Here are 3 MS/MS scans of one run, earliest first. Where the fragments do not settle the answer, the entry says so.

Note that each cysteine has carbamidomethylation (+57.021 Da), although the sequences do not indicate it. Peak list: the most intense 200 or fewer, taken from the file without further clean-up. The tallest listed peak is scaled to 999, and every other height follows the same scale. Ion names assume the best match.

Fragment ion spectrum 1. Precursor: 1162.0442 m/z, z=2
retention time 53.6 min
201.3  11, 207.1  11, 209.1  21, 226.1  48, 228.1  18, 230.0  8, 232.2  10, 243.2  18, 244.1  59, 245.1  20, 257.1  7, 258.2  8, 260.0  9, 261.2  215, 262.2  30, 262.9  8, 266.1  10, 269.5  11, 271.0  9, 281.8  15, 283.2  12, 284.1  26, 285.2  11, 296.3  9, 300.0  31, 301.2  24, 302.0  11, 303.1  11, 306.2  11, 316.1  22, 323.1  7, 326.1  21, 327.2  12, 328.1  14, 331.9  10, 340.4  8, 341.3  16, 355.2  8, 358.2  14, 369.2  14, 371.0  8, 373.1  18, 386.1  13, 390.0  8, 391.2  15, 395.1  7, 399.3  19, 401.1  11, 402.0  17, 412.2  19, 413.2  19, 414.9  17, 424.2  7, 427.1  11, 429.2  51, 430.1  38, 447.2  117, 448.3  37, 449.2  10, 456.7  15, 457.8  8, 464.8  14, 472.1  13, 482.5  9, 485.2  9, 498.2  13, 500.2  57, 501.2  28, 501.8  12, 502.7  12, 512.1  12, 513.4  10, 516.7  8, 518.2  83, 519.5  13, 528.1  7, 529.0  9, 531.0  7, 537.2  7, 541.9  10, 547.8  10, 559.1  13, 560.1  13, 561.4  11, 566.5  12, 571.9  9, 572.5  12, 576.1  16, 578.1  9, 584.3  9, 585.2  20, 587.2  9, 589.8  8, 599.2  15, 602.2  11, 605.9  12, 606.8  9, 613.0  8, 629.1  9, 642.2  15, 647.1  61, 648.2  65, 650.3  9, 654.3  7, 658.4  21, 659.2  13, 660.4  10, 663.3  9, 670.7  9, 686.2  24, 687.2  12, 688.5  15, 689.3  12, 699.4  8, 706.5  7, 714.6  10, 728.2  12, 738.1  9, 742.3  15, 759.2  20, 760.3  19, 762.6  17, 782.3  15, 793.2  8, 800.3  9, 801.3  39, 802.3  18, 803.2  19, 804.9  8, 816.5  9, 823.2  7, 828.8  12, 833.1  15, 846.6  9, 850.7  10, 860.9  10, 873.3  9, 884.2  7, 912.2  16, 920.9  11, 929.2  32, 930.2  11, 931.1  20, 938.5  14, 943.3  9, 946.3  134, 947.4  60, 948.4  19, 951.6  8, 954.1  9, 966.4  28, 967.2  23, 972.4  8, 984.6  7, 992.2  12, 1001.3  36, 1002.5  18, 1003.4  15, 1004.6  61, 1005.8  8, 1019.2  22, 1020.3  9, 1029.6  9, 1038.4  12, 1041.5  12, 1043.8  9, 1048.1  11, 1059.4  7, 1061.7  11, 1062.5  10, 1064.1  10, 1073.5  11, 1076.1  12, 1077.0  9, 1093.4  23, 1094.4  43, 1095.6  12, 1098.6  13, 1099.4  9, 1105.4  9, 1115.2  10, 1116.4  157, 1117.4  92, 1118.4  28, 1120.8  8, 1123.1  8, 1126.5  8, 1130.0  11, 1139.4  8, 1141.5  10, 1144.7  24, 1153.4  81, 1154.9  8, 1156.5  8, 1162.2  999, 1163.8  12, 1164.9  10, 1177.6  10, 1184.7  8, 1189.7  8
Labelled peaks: none
Best candidate: unassigned

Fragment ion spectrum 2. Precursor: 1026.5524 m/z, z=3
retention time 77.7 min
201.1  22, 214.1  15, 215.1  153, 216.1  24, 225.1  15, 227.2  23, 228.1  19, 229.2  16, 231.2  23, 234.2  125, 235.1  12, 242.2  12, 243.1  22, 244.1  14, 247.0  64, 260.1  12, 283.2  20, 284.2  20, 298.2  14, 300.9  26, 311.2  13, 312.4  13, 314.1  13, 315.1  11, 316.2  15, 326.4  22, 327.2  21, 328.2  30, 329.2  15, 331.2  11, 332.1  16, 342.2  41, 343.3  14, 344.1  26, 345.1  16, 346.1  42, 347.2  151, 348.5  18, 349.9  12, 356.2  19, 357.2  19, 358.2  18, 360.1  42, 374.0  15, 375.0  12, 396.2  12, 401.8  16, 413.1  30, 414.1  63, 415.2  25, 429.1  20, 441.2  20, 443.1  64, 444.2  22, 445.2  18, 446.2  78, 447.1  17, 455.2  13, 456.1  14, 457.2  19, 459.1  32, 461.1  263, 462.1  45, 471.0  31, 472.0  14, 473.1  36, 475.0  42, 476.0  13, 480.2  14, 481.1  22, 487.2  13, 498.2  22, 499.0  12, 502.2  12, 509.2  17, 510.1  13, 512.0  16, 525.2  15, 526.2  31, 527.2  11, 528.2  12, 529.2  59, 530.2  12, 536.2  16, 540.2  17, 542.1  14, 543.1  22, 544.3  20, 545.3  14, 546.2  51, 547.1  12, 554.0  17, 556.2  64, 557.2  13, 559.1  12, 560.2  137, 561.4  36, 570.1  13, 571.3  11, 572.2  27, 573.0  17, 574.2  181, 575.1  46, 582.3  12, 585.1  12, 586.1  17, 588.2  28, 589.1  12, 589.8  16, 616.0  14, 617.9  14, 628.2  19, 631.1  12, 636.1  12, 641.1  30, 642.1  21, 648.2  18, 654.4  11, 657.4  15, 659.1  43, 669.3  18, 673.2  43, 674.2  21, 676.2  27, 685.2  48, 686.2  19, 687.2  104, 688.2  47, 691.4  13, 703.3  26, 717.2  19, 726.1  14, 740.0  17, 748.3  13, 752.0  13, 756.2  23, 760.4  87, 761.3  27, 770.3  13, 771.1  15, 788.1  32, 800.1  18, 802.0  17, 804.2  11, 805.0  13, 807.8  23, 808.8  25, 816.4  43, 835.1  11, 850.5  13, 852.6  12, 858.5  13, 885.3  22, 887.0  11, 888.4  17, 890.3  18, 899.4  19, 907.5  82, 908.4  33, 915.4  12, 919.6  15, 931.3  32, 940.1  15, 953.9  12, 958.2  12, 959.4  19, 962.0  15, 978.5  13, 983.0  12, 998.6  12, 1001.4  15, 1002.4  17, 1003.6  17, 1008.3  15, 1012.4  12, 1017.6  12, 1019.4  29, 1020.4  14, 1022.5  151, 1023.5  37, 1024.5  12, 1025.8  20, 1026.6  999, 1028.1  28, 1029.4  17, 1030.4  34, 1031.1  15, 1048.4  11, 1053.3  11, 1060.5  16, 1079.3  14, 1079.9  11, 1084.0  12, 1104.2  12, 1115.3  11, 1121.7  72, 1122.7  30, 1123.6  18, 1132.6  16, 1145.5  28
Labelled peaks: none
Best candidate: unknown

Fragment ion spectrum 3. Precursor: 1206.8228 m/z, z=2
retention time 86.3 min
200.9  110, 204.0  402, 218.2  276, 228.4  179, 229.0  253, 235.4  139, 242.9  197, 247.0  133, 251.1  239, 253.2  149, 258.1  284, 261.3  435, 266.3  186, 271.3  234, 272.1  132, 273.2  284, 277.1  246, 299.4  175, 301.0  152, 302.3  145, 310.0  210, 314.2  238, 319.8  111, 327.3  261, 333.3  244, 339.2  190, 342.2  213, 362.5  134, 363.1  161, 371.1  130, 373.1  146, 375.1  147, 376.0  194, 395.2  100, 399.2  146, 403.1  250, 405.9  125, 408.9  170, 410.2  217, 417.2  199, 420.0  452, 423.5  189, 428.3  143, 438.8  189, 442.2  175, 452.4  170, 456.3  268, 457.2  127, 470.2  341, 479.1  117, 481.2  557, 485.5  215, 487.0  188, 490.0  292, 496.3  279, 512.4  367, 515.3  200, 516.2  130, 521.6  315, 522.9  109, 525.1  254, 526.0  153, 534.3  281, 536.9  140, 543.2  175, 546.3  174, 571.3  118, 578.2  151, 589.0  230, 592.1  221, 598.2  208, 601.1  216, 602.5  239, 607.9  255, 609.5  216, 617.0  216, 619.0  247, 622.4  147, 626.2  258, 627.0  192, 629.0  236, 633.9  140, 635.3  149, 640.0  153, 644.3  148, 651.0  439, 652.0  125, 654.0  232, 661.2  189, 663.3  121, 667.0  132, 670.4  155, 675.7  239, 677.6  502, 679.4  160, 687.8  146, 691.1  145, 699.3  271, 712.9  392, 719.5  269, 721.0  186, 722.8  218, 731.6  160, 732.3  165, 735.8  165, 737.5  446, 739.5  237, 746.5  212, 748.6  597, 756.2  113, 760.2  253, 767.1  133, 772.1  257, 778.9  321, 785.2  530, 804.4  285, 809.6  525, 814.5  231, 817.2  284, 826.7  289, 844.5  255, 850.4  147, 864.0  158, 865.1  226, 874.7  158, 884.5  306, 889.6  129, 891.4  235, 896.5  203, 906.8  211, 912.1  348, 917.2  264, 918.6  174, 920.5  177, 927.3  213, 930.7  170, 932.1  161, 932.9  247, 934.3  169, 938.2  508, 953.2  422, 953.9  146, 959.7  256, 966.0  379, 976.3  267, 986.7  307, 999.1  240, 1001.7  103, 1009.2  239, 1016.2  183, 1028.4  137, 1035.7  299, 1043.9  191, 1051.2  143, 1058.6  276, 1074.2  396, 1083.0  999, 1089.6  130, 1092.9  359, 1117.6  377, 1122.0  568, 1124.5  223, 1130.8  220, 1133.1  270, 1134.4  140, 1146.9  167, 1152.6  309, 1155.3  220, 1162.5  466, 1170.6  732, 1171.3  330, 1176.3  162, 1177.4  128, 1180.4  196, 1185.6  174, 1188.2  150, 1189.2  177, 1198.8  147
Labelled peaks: none
Best candidate: unassigned

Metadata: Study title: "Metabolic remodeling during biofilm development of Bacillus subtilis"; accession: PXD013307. Sample origin: Bacillus subtilis subsp. subtilis NCIB 3610 = ATCC 6051 = DSM 10. Time-resolved study of metabolic remodeling during pellicle biofilm development in Bacillus subtilis, combining metabolomics, transcriptomics and proteomics. Biofilm cells were sampled at time points from 8 to 32 hours of growth; these runs are proteomic analyses of late biofilm time points. Cell pellets lysed in 6 M guanidine HCl with heating, methanol precipitation, reduction/alkylation (TCEP/CAA) in urea, overnight trypsin digestion, Strata-X desalting; peptides analysed by nanoLC-MS/MS on Orbitrap instruments. The sample: strain: NCIB 3610; material: pellicle biofilm cells; time: 32 h. enzyme=trypsin. Ions fragmented via HCD. Fragment m/z values are accurate only to about 0.5.